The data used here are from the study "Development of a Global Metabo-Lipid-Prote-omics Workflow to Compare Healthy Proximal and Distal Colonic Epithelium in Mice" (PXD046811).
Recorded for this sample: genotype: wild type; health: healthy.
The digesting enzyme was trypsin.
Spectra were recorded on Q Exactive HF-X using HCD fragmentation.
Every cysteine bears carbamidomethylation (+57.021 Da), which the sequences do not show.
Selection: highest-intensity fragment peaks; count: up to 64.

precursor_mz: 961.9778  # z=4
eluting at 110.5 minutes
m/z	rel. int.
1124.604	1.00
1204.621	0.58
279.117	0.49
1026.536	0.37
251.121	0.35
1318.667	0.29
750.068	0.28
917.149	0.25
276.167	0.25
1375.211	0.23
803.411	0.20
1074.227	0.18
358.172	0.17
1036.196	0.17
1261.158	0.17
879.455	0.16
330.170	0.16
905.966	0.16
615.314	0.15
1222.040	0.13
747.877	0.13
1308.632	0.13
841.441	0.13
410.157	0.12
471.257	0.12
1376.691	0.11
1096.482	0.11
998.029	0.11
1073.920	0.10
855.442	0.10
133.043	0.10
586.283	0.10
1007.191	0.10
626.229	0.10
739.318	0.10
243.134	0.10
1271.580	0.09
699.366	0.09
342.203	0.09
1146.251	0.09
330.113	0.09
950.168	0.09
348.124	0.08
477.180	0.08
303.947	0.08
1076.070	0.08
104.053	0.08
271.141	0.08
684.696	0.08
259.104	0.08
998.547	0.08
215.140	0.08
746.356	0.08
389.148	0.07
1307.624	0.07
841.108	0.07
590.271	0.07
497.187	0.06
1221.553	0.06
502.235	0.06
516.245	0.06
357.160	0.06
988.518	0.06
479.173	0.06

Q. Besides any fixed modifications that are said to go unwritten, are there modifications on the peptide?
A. The answer is no.

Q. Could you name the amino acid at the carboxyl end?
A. Arginine [R].

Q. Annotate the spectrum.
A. y2+ = 276.167, y12++ = 747.877, y14++ = 855.442, y15++ = 905.966, y17++ = 998.029, y18++ = 1026.536, y18+++ = 684.696, y19++ = 1076.070, y20++ = 1124.604, y20+++ = 750.068, y21++ = 1204.621, y21+++ = 803.411, y22++ = 1261.158, y22+++ = 841.108, y23++ = 1318.667, y23+++ = 879.455, y24++ = 1375.211, y24+++ = 917.149, y25+++ = 950.168, y27+++ = 1007.191, y28+++ = 1036.196, b2+ = 279.117, b3+ = 410.157, b4+ = 497.187, b5+ = 626.229, b6+ = 739.318, b10+ = 1096.482, b4-H2O+ = 479.173, a2+ = 251.121, internal-LT = 215.140, internal-EL = 243.134, internal-SGN = 259.104, internal-GNV = 271.141, internal-MSE-H2O = 330.113, internal-IDI = 342.203, internal-MSE = 348.124, internal-CPV = 357.160, internal-SGNV = 358.172, internal-DIC = 389.148, internal-IDIC = 502.235, imm M = 104.053, imm C(cam) = 133.043, y22+++ M+1 = 841.441

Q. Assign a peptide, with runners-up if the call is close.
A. MFMSELSGNVIDICPVGALTSKPYAFTARPWETR (very high, 99%)

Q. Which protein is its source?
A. NADH-ubiquinone oxidoreductase 75 kDa subunit, mitochondrial (Ndufs1, Q91VD9), residues 213 to 246.

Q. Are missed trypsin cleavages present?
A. Missed cleavages: none.

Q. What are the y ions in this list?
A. y2, y12, y14, y15, y17, y18, y19, y20, y21, y22, y23, y24, y25, y27 and y28.

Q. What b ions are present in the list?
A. b2, b3, b4, b5, b6 and b10.